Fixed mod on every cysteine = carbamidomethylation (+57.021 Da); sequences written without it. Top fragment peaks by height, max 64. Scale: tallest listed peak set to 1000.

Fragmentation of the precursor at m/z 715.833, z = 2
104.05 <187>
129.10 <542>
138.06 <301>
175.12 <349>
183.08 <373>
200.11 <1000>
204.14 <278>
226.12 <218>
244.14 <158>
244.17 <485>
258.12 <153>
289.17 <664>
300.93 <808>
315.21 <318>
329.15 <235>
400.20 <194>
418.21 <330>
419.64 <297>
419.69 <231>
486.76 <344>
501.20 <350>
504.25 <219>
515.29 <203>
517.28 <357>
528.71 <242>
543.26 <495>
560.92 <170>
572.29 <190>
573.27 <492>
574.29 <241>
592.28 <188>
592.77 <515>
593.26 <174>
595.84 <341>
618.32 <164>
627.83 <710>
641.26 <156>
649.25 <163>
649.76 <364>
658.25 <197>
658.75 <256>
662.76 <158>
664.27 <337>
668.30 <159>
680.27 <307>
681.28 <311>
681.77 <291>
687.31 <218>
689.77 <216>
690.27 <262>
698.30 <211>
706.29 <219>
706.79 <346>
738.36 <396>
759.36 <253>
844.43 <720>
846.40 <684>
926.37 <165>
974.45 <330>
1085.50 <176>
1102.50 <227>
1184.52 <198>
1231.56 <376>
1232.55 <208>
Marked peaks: y2 (244.17) | y3 (315.21) | y5 (515.29) | y7 (759.36) | y8 (846.40) | y9 (974.45) | y10 (1102.50) | y11 (1231.56) | b2 (200.11) | b3 (329.15) | y1-H2O (129.10) | y10-NH3 (1085.50) | b2-NH3 (183.08)
Rank 1: AQEQQSEDAEAPK - 99%
Formula: C57H91N17O26
Calculated monoisotopic mass: 1429.6321 Da
Cleavage: one end was not made by the enzyme

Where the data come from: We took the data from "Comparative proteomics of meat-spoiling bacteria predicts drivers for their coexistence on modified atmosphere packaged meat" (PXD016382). Digest: trypsin. Mass spectrometer: Q Exactive HF-X. Fragmentation method: HCD.